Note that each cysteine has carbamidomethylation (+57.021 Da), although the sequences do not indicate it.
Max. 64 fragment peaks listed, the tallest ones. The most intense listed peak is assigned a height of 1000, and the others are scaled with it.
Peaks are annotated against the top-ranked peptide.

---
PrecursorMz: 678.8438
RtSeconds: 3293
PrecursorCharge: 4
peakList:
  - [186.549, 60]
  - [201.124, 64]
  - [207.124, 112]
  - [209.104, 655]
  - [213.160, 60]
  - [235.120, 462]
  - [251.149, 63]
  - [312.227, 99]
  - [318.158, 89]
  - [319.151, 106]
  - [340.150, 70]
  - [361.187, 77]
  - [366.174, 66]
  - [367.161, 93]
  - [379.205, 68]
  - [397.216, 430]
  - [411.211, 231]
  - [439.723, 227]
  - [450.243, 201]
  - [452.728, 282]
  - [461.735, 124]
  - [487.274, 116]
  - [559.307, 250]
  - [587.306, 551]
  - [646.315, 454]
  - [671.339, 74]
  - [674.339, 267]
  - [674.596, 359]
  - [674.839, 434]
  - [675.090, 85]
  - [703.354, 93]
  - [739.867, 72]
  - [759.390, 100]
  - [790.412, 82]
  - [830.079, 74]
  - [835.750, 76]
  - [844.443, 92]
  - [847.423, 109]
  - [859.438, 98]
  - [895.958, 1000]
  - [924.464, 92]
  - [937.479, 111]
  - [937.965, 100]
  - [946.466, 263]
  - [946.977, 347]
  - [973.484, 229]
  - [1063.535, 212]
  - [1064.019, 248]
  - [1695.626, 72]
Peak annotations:
* 487.274 = y8++
* 790.412 = y14++
* 847.423 = y15++
* 895.958 = y16++
* 946.466 = y17++
* 1063.535 = y19++
* 209.104 = b2
* 450.243 = b4
* 587.306 = b5
* 411.211 = b7++
* 461.735 = b8++
* 937.479 = y17-H2O++
* 937.965 = y17-NH3++
* 319.151 = b3-H2O
* 452.728 = b8-H2O++
* 559.307 = a5
* 674.339 = precursor-H2O++++
* 674.596 = precursor-NH3++++
* 201.124 = int(SL)
* 207.124 = int(HP-CO)
* 235.120 = int(HP)
* 251.149 = int(LH)
* 379.205 = int(QLH)
Suggested sequence: HAQLHPHTPNTFASAESLREELAR
Reliability: 0.90
Mods: none; Calculated mass: 2711.3528 Da; Mass error: -2.5 ppm; Intensity explained: 60%; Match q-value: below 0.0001; Source protein: Transcriptional regulator, IclR family (Pden_4433, A1BAF3); Precursor neutral mass: 2711.346 Da; Residues whose order the peaks leave open: H1-A2, Q3-L4, P6-H7, T11-E16, S17-R24

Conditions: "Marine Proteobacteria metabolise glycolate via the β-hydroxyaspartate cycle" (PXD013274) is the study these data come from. Origin (species): Paracoccus denitrificans PD1222. Sample conditions: strain: PD1222; material: cells; time: mid-exponential phase; extract: SDS lysate, tryptic peptides (SP3). The protein sample was treated with trypsin for digestion. Measured on Q Exactive.